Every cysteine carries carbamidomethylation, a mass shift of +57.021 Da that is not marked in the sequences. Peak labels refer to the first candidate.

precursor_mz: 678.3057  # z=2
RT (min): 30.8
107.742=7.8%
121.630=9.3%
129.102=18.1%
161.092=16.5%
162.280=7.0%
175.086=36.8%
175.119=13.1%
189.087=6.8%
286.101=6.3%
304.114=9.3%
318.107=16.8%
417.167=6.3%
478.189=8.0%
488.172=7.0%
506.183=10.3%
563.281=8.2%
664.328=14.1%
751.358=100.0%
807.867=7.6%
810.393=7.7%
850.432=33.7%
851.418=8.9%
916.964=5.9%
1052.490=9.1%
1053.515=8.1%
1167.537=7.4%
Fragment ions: 175.12 [y1], 563.28 [y5], 664.33 [y6], 751.36 [y7], 850.43 [y8], 1052.49 [y9], 1167.54 [y10], 189.09 [b2], 304.11 [b3], 506.18 [b4], 286.10 [b3-H2O], 488.17 [b4-H2O], 161.09 [a2], 318.11 [internal DW(ox)]
Rank 1: TSDW(ox)VSTTEASR
Chance of being right: 90%
Modified residues: oxidation on W4; Theoretical neutral mass: 1354.6001 Da; Bonds covered: 7 of 11; Residues whose order the peaks leave open: T1-S2, T8-S11

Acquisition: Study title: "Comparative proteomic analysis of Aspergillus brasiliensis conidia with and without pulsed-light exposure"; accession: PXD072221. The sample under study is from Aspergillus brasiliensis CBS 101740. Sample conditions: strain: CBS 101740; material: conidia; treatment: untreated control; dose: 0 J/cm2. Protease used: trypsin. Spectra were acquired on Q Exactive HF.